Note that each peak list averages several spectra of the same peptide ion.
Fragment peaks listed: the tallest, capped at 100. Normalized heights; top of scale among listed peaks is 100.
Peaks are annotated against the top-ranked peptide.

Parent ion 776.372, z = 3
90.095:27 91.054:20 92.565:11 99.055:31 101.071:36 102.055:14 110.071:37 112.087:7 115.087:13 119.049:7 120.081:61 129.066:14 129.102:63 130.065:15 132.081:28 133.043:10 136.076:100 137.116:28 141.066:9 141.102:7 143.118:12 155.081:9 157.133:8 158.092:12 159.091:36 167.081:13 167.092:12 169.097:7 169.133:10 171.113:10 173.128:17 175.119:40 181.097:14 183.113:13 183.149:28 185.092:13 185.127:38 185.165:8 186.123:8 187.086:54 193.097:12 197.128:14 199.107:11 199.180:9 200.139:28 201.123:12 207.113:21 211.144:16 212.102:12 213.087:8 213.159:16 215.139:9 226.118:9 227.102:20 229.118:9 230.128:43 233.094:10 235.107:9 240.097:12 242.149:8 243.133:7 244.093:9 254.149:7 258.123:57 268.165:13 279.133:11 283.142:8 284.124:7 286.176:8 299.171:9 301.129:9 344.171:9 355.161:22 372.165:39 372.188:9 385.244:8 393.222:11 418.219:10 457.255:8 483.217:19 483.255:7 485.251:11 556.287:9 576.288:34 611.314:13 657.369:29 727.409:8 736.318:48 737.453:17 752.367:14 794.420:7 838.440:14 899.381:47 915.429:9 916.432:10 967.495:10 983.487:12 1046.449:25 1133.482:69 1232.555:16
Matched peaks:
immonium Y: 136.076
y9: 1133.482
immonium F: 120.081
b2: 258.123
y6: 736.318
y7: 899.381
a2: 230.128
y1: 175.119
b3: 372.165
immonium Q: 101.071
immonium W: 159.091
y5: 576.288
y8: 1046.449
int(PEQ): 355.161
int(PEQQ): 483.217
y10: 1232.555
immonium E: 102.055
y1-NH3: 158.092
b4: 485.251
y3: 418.219
b8: 967.495
immonium C(cam): 133.043
a3: 344.171
a4: 457.255
int(KPEQ): 483.255
immonium R-NH3: 112.087
Candidates:
1) AWNIKPEQQVSFYC[+57.0215]GTGWR - 99%
Formula: C106H151N29O29S; Explained intensity: 42%; Backbone bonds with an ion: 12 of 18; Protein match: Thiosulfate sulfurtransferase YnjE (ynjE, P78067); Position in protein: 372-390; Stretches of unproven order: A1-W2, K5-Q8, G15-T16, G17-W18

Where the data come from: The sample was taken from Escherichia coli. Fragmentation by HCD.